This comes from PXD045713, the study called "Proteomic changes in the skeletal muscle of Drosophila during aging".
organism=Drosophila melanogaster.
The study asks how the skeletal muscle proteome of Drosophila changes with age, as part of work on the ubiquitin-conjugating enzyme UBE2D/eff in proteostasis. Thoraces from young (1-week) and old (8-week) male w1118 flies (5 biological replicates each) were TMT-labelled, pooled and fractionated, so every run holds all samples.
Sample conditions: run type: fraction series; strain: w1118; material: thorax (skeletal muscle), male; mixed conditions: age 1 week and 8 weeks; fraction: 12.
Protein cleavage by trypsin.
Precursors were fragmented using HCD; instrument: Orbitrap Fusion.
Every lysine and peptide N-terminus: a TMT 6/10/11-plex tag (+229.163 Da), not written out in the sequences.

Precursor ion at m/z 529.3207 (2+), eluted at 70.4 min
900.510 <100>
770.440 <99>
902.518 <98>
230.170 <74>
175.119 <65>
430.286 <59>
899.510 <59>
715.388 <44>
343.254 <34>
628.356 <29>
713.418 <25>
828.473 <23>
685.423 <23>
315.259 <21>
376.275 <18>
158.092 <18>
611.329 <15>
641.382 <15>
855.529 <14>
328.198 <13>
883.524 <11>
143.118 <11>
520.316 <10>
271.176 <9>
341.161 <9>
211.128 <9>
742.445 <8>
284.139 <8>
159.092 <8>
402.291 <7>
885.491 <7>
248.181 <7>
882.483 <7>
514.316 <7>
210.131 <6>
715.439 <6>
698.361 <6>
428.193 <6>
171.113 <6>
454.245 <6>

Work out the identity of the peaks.
175.119 is y1 | 628.356 is y5 | 715.388 is y6 | 343.254 is b1 | 430.286 is b2 | 713.418 is b4 | 770.440 is b5 | 883.524 is b6 | 158.092 is y1-NH3 | 271.176 is y2-NH3 | 328.198 is y3-NH3 | 611.329 is y5-NH3 | 698.361 is y6-NH3 | 315.259 is a1 | 402.291 is a2 | 685.423 is a4 | 742.445 is a5 | 855.529 is a6 | 520.316 is precursor-H2O(2+) | 143.118 is internal GI-CO | 171.113 is internal GI | 284.139 is internal PW | 341.161 is internal PWG | 428.193 is internal SPWG | 454.245 is internal PWGI | 159.092 is imm. W | 230.170 is whole tag

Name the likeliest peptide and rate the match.
LSPWGIR
ID confidence: confident, 99%

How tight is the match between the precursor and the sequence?
Theory gives m/z 529.3214; the error is then -1.4 ppm.

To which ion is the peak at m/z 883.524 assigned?
The ion b6 gives the peak at m/z 883.524; it corresponds to the first 6 residues (LSPWGI), charge 1+.